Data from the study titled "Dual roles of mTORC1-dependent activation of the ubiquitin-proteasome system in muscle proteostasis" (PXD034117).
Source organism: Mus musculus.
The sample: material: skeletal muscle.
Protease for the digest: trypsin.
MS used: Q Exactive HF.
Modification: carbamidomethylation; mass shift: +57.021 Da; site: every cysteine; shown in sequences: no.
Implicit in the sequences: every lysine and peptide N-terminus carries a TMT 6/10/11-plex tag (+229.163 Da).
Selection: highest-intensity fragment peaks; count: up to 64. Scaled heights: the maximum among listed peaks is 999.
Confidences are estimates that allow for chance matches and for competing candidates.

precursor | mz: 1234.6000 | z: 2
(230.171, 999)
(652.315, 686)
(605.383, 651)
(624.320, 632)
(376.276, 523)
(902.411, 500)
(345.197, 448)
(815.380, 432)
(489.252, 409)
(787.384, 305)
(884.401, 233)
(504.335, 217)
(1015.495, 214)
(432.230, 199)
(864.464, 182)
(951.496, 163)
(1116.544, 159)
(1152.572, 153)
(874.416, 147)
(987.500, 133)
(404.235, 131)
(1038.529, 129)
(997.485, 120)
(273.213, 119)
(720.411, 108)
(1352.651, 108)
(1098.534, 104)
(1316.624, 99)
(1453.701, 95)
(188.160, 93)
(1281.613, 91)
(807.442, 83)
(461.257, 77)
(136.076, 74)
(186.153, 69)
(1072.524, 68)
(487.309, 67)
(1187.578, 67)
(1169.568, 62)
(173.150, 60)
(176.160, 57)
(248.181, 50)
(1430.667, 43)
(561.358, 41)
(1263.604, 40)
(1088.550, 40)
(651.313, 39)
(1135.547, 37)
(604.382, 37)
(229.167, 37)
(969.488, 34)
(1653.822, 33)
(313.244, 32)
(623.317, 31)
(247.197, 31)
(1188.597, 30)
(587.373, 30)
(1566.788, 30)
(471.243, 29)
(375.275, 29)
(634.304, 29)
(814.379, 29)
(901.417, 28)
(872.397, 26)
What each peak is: 136.076 = imm Y | 230.171 = tag ion | 345.197 = b1+ | 376.276 = y1+ | 404.235 = a2+ | 432.230 = b2+ | 461.257 = a3+ | 471.243 = b3-H2O+ | 487.309 = y2-NH3+ | 489.252 = b3+ | 504.335 = y2+ | 587.373 = y3-H2O+ | 605.383 = y3+ | 624.320 = a4+ | 634.304 = b4-H2O+ | 652.315 = b4+ | 720.411 = y4+ | 787.384 = a5+ | 807.442 = y5+ | 815.380 = b5+ | 864.464 = y6+ | 874.416 = a6+ | 884.401 = b6-H2O+ | 902.411 = b6+ | 951.496 = y7+ | 987.500 = a7+ | 997.485 = b7-H2O+ | 1015.495 = b7+ | 1038.529 = y8+ | 1088.550 = a8+ | 1098.534 = b8-H2O+ | 1116.544 = b8+ | 1135.547 = y9-NH3+ | 1152.572 = y9+ | 1169.568 = b9-H2O+ | 1187.578 = b9+ | 1263.604 = y10-H2O+ | 1281.613 = y10+ | 1316.624 = b10+ | 1352.651 = y11+ | 1430.667 = b11+ | 1453.701 = y12+ | 1566.788 = y13+ | 1653.822 = y14+
ID: DSGYYSLTAENSSGSDTQK
Chance of being right: 0.99
Modified residues: only the fixed ones
Chemical formula: C98[13C]8H164N24[15N]2O41
Theoretical neutral mass: 2467.1756 Da
Mass error: +4.0 ppm
Intensity explained: 91%
Source protein: Titin (Ttn, A2ASS6)
Taxon: Mus musculus
Order taken from the database: none